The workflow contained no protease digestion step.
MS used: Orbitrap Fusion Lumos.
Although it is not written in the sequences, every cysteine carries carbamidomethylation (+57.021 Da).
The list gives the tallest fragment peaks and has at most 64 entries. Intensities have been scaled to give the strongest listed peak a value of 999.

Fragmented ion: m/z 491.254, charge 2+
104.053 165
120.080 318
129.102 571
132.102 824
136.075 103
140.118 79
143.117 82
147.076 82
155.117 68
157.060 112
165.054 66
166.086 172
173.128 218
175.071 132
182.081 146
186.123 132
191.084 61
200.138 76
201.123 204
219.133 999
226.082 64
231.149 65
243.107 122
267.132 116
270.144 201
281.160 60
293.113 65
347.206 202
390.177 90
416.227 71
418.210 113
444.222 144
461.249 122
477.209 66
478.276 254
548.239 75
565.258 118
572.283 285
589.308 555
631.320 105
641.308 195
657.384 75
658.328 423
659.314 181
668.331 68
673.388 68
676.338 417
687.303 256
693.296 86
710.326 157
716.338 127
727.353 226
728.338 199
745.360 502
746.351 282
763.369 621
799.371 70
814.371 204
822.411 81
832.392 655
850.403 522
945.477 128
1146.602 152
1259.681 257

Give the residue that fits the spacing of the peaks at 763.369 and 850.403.
Here the gap is 87.034, a match for serine (S) with its residue mass of 87.032.

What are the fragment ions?
132.10  y1
219.13  y2
200.14  b2
347.21  b3
461.25  b4
589.31  b5
676.34  b6
763.37  b7
850.40  b8
201.12  y2-H2O
444.22  b4-NH3
572.28  b5-NH3
658.33  b6-H2O
659.31  b6-NH3
745.36  b7-H2O
746.35  b7-NH3
832.39  b8-H2O
822.41  a8
147.08  internal SS-CO
157.06  internal SS-H2O
175.07  internal SS
243.11  internal NQ
390.18  internal FNQ
477.21  internal FNQS
120.08  F immonium

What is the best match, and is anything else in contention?
KAFNQSSSL
ID confidence: confident

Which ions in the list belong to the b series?
b2, b3, b4, b5, b6, b7 and b8.